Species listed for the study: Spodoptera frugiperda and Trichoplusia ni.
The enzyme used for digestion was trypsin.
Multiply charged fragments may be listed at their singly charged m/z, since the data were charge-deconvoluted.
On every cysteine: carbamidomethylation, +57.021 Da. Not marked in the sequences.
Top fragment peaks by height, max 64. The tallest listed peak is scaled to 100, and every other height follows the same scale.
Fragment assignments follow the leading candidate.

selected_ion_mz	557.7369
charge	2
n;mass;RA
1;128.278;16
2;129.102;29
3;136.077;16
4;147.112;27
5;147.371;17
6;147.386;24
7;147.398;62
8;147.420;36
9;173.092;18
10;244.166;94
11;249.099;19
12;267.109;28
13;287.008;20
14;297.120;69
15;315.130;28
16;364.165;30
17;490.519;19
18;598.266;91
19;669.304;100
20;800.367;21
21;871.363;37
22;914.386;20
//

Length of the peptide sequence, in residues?
Number of residues: 10.

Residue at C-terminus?
Lysine (K).

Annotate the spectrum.
147.112: y1
364.165: y3
598.266: y5
669.304: y6
914.386: y8
315.130: b3
129.102: y1-H2O
297.120: b3-H2O
173.092: a2
136.077: immonium Y

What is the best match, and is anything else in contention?
EANMAAYCGK
Confidence: very high, 99%
Alternative assignments: nothing close